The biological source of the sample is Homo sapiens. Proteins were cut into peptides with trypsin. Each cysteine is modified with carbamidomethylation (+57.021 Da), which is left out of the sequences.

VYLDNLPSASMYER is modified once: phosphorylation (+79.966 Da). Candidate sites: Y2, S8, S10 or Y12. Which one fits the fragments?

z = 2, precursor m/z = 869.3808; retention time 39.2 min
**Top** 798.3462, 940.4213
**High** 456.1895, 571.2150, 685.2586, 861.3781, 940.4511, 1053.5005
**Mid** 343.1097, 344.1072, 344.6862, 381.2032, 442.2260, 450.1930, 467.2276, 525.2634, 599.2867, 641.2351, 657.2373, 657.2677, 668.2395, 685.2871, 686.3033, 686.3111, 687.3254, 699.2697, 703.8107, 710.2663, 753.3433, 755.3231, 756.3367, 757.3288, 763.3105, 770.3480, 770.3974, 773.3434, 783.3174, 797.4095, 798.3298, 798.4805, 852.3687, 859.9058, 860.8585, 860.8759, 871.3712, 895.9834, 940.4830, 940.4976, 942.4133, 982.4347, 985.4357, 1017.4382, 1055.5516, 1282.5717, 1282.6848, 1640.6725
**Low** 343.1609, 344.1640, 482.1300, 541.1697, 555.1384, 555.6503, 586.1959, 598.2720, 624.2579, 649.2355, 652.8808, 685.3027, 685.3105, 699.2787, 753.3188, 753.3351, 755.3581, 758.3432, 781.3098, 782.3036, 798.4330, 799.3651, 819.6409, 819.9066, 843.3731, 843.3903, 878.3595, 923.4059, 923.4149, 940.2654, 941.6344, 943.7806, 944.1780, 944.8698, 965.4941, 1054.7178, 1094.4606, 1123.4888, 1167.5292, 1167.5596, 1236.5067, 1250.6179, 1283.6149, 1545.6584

The ion evidence from b4 at 571.2150, b6 at 798.3462 and y8 at 940.4213 matches a modified Y2 and not a modification on S8. Modification at Y2 explains b4 at 571.2150, b6 at 798.3462 and y8 at 940.4213; modification at S10 does not. b4 at 571.2150, b6 at 798.3462 and y8 at 940.4213: consistent with Y2, not with Y12. With the modification at Y2, the peptide reads VY[Phospho]LDNLPSASMYER.

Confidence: 99%
What each peak is: b2 at 343.1097 | internal LDN at 343.1609 | y3-NH3 at 450.1930 | b3 at 456.1895 | y3 at 467.2276 | b4 at 571.2150 | internal Y[Phospho]LDN at 586.1959 | y4 at 598.2720 | a5 at 657.2677 | b5-NH3 at 668.2395 | b5 at 685.2586 | y5 at 685.3027 | y6 at 756.3367 | a6 at 770.3480 | b6-NH3 at 781.3098 | b6 at 798.3462 | y7 at 843.3731 | p-NH3 2+ at 860.8759 | b7-NH3 at 878.3595 | y8-NH3 at 923.4059 | y8 at 940.4213 | b8 at 982.4347 | y9 at 1053.5005 | b10-NH3 at 1123.4888 | y10 at 1167.5596 | y11 at 1282.5717 | b13-H2O at 1545.6584